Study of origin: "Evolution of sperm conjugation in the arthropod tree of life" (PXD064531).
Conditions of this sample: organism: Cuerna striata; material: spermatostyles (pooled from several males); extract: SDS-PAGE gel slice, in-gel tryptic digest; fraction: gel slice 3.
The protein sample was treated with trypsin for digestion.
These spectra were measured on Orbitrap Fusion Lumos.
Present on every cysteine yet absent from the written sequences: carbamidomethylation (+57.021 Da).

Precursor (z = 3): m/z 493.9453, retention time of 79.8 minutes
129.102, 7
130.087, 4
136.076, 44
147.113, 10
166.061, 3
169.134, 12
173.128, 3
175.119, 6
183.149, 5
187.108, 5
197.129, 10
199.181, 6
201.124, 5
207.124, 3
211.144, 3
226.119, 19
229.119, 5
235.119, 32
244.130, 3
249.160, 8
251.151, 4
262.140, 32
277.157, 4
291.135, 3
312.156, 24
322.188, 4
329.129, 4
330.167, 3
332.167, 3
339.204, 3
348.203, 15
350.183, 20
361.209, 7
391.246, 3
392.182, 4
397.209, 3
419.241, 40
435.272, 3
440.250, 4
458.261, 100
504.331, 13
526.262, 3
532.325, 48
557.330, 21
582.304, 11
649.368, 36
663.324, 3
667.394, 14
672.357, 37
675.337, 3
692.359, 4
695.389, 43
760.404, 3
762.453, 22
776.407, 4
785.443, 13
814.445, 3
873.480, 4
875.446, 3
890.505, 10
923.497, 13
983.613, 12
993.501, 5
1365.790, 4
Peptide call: PHLAIYLDVPVDK - 99%
Molecular formula: C70H110N16O19
Share of listed intensity explained: 73%
Backbone bonds with an ion: 11 of 12
Stretches of unproven order: P1-H2
Peak labels: 129.102 [y1-18] | 130.087 [y1-17] | 136.076 [Imm-Y] | 147.113 [y1] | 169.134 [int(VP-28)] | 197.129 [int(VP)] | 201.124 [int(LD-28)] | 207.124 [a2] | 229.119 [int(LD)] | 235.119 [b2] | 244.130 [y2-18] | 249.160 [int(IY-28)] | 251.151 [int(HL)] | 262.140 [y2] | 277.157 [int(IY)] | 312.156 [int(DVP)] | 322.188 [int(HLA)] | 348.203 [b3] | 361.209 [y3] | 391.246 [a4] | 392.182 [int(YLD)] | 419.241 [b4] | 435.272 [int(HLAI)] | 440.250 [y4-18] | 458.261 [y4] | 504.331 [a5] | 532.325 [b5] | 557.330 [y5] | 667.394 [a6] | 672.357 [y6] | 695.389 [b6] | 785.443 [y7] | 923.497 [b8]